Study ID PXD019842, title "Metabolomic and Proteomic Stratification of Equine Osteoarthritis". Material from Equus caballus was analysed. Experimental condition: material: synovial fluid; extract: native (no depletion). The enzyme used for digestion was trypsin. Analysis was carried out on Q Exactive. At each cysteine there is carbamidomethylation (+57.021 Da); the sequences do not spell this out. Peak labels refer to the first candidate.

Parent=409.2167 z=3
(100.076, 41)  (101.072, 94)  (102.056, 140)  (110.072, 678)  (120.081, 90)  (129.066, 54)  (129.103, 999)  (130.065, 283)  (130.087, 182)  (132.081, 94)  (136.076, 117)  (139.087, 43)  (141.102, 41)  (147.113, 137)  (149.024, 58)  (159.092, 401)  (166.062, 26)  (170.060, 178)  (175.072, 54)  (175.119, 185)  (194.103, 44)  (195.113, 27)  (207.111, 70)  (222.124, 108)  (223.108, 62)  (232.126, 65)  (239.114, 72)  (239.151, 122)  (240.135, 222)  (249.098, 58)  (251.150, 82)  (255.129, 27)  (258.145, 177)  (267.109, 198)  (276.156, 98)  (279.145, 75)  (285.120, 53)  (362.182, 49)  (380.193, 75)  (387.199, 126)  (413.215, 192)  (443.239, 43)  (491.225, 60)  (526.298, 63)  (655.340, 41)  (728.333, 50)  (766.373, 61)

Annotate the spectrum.
a1 = 101.072; E immonium = 102.056; H immonium = 110.072; b2-H2O++ = 120.081; y1-H2O = 129.103; y1-NH3 = 130.087; y1 = 147.113; W immonium = 159.092; y3++ = 207.111; b3++ = 222.124; internal-HE-CO = 239.114; b2-H2O = 239.151; b2-NH3 = 240.135; internal-HE-H2O = 249.098; internal-LH = 251.150; y2-H2O = 258.145; internal-HE = 267.109; y2 = 276.156; internal-ELH-H2O = 362.182; internal-ELH = 380.193; y3 = 413.215; b3 = 443.239; y4 = 526.298; y5 = 655.340; y6-NH3 = 766.373

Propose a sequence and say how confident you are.
QKWQELHEK - confident, 99%

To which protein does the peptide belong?
Apolipoprotein A-I (APOA1, A0A9L0RR06), residues 140 to 148.

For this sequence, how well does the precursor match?
A theoretical m/z of 409.2157 puts the error at +2.6 ppm.

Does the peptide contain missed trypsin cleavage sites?
1: after K2.

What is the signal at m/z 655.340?
The ion at m/z 655.340 is y5, corresponding to the last 5 residues (ELHEK), charge 1+.